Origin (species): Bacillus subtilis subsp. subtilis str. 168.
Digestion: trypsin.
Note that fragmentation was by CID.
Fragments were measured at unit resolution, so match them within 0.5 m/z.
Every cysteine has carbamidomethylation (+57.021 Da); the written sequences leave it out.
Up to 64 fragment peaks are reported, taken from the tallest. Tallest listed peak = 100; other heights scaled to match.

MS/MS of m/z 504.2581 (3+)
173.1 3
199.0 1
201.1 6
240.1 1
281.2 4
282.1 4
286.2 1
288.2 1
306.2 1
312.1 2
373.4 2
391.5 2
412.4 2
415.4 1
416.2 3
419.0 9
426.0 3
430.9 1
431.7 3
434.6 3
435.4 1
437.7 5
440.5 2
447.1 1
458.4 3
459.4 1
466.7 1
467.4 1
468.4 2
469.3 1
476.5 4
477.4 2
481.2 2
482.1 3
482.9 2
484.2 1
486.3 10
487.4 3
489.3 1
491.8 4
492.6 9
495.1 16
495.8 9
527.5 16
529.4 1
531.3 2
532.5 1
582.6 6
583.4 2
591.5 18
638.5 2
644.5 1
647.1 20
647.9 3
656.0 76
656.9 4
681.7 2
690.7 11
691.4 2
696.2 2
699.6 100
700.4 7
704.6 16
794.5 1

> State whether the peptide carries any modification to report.
Negative.

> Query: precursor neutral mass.
(m/z − 1.00728) × 3 = 1509.752 Da.

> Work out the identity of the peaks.
699.6: y12++; 656.0: y11++; 647.1: y11-H2O++; 591.5: y10++; 527.5: y9++; 690.7: y12-H2O++ or y12-NH3++; 201.1: b2; 491.8: y8++; 458.4: b4; 173.1: a2; 531.3: y4; 312.1: b3-H2O

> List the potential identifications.
ISEQANSHIENIR
Match probability: 0.99

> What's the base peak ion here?
The signal at m/z 699.6 corresponds to y12++, namely the last 12 residues (SEQANSHIENIR), charge 2+.